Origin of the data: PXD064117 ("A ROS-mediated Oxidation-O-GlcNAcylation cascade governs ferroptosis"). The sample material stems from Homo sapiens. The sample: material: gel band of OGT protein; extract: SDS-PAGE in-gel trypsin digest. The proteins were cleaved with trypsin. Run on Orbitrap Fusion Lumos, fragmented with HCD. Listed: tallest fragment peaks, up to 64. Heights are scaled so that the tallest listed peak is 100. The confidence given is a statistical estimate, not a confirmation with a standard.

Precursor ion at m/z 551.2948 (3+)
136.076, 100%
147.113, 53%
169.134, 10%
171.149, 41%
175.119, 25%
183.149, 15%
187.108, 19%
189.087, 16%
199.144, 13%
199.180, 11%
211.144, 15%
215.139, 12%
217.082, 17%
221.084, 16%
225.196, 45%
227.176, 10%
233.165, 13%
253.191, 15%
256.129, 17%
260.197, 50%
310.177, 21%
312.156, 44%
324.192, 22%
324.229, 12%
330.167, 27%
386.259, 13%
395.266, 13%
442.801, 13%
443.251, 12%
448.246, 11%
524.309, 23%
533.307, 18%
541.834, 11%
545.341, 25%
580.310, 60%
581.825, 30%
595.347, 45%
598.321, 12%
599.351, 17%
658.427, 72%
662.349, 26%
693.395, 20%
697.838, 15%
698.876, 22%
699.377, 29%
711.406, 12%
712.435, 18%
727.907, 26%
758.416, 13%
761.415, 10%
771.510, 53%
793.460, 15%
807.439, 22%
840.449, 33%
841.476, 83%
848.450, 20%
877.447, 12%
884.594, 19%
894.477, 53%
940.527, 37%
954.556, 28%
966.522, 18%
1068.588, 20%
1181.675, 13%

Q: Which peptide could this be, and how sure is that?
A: PLLAEAYSNLGNVYK (99%)

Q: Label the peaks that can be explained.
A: y1 (147.113); y2 (310.177); y5 (580.310); y6 (693.395); y7 (807.439); y8 (894.477); b2 (211.144); b3 (324.229); b4 (395.266); b5 (524.309); b6 (595.347); b7 (758.416); y8-NH3 (877.447); a2 (183.149); imm. Y (136.076)